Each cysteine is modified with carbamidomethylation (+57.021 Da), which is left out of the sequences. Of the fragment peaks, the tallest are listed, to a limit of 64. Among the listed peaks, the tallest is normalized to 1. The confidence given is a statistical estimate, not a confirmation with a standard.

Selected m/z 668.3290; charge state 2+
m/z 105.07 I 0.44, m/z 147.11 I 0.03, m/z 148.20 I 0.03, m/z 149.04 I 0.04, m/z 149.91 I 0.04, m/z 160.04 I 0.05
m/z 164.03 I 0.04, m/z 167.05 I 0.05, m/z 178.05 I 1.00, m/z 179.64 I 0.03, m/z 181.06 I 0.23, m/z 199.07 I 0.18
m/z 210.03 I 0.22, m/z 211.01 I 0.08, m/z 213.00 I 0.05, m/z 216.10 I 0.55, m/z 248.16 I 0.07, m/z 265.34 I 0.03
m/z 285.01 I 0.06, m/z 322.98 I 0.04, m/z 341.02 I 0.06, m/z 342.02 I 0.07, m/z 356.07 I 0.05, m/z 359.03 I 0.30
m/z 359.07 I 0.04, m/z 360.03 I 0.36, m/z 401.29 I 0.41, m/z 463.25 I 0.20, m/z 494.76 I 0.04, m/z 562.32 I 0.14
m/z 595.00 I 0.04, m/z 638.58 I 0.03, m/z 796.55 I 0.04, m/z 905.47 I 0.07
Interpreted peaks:
  147.11 y1
  199.07 b2-NH3
  216.10 b2
  248.16 y2
  463.25 y4
  494.76 y10-H2O²⁺
  562.32 y5
  905.47 y9
Candidate: SQNTGSAQVSQTK - 99%
Modified residues: none | Theoretical neutral mass: 1334.6426 Da | Share of listed intensity explained: 25% | Bond coverage: 6 of 12 | Protein match: ATP-dependent RNA helicase DDX1 (ddx1, A2VD92) | Stretches of unproven order: S1-Q2, N3-T4, G5-Q8, S10-Q11

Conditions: Material from Xenopus laevis was analysed. Digestion was done with trypsin. Acquired on Q Exactive.